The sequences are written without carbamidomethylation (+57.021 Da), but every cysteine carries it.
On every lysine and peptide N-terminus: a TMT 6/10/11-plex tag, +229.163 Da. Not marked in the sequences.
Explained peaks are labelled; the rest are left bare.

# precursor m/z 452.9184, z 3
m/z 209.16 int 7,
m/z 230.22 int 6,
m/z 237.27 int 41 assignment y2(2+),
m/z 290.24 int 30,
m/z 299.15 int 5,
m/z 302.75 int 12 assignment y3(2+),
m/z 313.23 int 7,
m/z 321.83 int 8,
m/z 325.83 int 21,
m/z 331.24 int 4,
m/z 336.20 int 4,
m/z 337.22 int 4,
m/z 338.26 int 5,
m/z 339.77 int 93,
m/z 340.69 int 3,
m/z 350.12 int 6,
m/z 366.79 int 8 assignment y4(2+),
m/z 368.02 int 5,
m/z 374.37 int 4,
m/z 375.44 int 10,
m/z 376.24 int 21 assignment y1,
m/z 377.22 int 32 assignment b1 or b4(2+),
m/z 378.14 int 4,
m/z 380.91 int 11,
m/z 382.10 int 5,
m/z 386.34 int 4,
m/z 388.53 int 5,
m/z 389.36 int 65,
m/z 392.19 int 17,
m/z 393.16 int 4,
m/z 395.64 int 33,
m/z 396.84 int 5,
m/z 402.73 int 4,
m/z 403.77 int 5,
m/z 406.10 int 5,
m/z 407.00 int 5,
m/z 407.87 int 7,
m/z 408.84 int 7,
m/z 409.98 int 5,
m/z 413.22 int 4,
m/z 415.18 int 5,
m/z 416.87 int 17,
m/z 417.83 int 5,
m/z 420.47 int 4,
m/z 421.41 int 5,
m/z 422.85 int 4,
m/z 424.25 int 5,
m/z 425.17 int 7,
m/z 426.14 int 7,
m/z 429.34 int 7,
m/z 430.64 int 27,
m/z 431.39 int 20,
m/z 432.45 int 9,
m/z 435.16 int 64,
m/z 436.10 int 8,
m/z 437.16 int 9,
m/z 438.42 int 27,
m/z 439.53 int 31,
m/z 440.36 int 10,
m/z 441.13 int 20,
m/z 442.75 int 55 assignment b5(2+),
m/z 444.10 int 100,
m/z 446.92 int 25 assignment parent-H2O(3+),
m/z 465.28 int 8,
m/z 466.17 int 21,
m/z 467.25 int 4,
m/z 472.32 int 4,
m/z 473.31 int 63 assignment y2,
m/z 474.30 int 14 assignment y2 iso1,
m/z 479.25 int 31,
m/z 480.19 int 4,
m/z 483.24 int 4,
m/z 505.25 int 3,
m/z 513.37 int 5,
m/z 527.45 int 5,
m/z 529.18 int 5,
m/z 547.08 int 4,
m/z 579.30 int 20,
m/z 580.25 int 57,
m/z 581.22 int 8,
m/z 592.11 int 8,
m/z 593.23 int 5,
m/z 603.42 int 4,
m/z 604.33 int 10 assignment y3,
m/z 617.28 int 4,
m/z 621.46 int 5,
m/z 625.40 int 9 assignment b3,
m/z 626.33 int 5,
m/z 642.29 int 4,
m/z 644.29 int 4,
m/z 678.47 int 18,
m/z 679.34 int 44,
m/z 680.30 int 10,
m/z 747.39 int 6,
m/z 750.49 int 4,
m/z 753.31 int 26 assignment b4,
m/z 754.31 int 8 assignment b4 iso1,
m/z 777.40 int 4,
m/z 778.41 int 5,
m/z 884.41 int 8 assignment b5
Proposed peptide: M[+15.9949]TFQMPK
Certainty: 90%
Mods: oxidation on M1
Molecular formula: C55[13C]8H103N11[15N]2O15S2
Theoretical neutral mass: 1355.7347 Da
Bonds covered: 4 of 6
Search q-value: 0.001
Protein match: Myozenin-1 (Myoz1, Q9JK37)
Protein positions: 235-241

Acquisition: Material from Mus musculus was analysed. The peptides result from digestion with trypsin. Spectra were acquired by CID fragmentation; the instrument was Orbitrap Fusion Lumos. The fragment scans are low resolution (about ±0.5 m/z).